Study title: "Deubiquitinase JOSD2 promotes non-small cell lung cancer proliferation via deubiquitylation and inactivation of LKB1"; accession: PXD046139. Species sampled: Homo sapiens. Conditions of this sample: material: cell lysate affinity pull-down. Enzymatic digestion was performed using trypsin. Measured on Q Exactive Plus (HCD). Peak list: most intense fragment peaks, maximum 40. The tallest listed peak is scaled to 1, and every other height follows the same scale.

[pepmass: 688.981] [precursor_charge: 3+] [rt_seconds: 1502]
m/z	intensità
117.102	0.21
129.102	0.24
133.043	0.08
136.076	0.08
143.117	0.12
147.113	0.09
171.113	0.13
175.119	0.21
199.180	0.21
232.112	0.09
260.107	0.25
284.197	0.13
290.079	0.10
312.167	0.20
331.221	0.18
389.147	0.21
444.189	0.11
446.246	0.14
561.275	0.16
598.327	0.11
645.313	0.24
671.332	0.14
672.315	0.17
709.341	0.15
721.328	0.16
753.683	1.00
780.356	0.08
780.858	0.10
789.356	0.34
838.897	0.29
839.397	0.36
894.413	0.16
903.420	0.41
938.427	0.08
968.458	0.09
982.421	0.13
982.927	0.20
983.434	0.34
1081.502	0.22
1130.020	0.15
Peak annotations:
175.119: y1+
331.221: y2+
446.246: y3+
561.275: y4+
709.341: y12++
789.356: y13++
838.897: y14++
903.420: y15++
983.434: y16++
260.107: b2+
389.147: b3+
780.356: y13-H2O++
780.858: y13-NH3++
894.413: y15-H2O++
232.112: a2+
143.117: internal LG-CO
171.113: internal LG
284.197: internal LGL
290.079: internal C[+57.0215]E
133.043: imm C(cam)
136.076: imm Y
839.397: y14++ iso1
Top candidate: VC[+57.0215]EVC[+57.0215]SAYLGLHDN[+0.9840]DRR (98%)
Modifications: carbamidomethylation on C2, carbamidomethylation on C5 and deamidation on N14
Matched intensity: 52%
Bond coverage: 9 of 16
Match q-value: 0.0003